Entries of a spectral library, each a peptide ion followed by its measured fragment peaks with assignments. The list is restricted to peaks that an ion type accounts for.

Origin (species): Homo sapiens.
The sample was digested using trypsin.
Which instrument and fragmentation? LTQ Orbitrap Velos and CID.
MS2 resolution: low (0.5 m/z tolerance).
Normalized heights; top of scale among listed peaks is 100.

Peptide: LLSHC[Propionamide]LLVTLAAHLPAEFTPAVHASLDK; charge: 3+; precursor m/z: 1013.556
607.40 3 b5-H2O
625.39 4 b5
670.28 7 y6
722.63 55 b13 2+
738.34 4 b6
742.06 6 y14 2+
779.14 59 b14 2+
851.51 5 b7
852.52 3 b7 iso1
909.42 11 y25 3+
927.73 8 b17 2+
932.59 6 b8-H2O
937.51 15 y9
938.48 29 y18 2+ or y26 3+
950.55 10 b8
951.60 3 b8 iso1
965.20 18 b27 3+
994.71 4 y19 2+
1038.59 5 y10
1039.58 3 y10 iso1
1051.82 10 b19 2+
1094.79 9 y21 2+
1146.73 3 b10-H2O
1151.45 10 y22 2+
1164.79 4 b10
1185.60 12 y11
1186.66 5 y11 iso1
1207.99 14 y23 2+
1235.72 11 b11
1236.75 5 b11 iso1
1295.01 19 y24 2+
1306.79 25 b12
1307.82 14 b12 iso1
1314.75 4 y12
1315.75 2 y12 iso1
1385.68 3 y13
1443.86 3 b13
1464.78 6 y14-H2O
1465.81 6 y14-H2O iso1
1482.78 100 y14
1483.78 62 y14 iso1
1556.82 5 b14
1557.92 4 b14 iso1
1595.87 7 y15
1596.90 6 y15 iso1
Certainty: highly likely, 90%